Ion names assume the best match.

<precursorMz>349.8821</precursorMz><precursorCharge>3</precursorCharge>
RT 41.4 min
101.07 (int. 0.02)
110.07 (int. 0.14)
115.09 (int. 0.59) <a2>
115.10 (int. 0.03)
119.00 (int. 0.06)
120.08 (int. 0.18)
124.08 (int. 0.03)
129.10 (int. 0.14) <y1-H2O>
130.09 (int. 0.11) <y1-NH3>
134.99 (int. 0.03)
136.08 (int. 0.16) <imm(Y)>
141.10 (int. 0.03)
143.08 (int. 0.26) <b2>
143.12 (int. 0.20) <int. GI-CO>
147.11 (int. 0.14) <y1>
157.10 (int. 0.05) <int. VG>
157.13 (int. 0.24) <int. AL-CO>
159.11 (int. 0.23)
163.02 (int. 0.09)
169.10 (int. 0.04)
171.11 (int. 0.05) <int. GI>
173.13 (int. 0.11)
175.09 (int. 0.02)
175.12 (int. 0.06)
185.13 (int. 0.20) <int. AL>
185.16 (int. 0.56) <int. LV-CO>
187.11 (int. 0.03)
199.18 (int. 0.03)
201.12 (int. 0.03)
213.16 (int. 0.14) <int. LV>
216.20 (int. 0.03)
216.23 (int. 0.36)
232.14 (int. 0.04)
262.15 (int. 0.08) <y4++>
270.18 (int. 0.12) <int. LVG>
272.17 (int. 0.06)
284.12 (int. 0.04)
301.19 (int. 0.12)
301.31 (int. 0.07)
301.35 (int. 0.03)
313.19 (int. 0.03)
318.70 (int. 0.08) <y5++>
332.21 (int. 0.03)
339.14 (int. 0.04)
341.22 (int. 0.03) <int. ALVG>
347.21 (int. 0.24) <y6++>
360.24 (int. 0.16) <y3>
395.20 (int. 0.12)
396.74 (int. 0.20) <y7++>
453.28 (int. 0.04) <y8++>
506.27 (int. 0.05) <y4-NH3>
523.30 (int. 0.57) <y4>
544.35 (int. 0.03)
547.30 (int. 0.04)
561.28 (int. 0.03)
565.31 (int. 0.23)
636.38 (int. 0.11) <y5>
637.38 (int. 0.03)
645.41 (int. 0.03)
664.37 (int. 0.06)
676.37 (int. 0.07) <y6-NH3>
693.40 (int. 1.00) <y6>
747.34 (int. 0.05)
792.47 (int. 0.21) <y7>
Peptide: AALVGIYGRK (prob. 0.99)
PTMs: none | Share of listed intensity explained: 69% | Protein: Teneurin-4 (Tenm4, Q3UHK6) | Protein positions: 475-484 | Species: Mus musculus | Residues whose order the peaks leave open: G8-R9

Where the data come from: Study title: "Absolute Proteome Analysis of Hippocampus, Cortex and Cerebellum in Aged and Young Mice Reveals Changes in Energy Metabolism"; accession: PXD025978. The analysed material came from Mus musculus. The digesting enzyme was trypsin. The fragmentation method was HCD, and the measurements were made on Q Exactive HF.